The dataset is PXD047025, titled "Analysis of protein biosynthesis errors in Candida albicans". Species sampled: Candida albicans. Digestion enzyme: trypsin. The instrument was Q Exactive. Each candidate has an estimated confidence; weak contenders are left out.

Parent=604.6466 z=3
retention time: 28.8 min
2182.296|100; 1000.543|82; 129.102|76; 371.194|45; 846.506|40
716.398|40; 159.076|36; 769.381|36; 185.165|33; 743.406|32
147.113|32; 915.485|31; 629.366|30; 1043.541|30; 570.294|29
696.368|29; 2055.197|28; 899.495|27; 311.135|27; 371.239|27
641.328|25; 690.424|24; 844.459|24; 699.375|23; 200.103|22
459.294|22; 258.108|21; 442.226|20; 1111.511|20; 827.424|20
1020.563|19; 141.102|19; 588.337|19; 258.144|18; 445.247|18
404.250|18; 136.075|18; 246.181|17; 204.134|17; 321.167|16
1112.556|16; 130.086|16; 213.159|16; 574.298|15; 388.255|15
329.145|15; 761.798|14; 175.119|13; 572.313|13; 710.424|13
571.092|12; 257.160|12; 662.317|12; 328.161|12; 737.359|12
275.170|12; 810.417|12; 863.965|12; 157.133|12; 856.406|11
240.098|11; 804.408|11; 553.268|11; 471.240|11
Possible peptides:
1. (+57.02)-IAEAQAQQAQQEALQK	60%
2. IAE(+57.02)AQAQQAQQEALQK	15%
3. another sequence or form	25%
The doubt is over which residue is modified.
Observed mass: 1810.918 Da
Peak assignments (first sequence):
y(1)	147.113
y(2)	275.170
y(3)	388.255
y(4)	459.294
y(5)	588.337
y(6)	716.398
y(7)	844.459
y(8)	915.485
y(9)	1043.541
b(3)	371.194
b(4)	442.226
b(5)	570.294
b(6)	641.328
b(7)	769.381
y(1)-H2O	129.102
y(1)-NH3	130.086
y(2)-H2O	257.160
y(2)-NH3	258.144
y(6)-NH3	699.375
y(7)-NH3	827.424
b(5)-NH3	553.268
EAQ-H2O internal	311.135
QAQ internal	328.161
EAQ internal	329.145